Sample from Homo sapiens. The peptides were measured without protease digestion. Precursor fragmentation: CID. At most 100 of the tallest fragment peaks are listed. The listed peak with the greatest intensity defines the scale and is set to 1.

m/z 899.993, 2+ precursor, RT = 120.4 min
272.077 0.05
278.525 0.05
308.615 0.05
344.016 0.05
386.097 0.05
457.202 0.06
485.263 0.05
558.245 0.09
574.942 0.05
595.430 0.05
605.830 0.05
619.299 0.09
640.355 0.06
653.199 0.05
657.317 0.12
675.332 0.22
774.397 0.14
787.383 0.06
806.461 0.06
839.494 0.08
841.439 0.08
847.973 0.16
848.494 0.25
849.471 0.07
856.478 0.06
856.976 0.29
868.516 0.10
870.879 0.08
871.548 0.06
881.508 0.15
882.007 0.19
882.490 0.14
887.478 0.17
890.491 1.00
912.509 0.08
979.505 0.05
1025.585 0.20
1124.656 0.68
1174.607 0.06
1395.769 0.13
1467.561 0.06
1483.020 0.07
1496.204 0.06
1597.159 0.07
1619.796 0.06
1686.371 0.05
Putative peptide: ILEEGKEILVGDVGQTV (prob. 90%)
Mods: none; Theoretical neutral mass: 1797.9724 Da; Share of listed intensity explained: 32%; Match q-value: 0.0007; From protein: Cofilin-1 (CFL1, P23528); Residues the ladder does not order: I1-E4, G5-I8, G11-V13, G14-T16
Identified fragments: y7 (675.332), y8 (774.397), y9 (887.478), b4 (485.263), b8 (912.509), b9 (1025.585), b10 (1124.656), b13 (1395.769), b16++ (841.439), y7-H2O (657.317)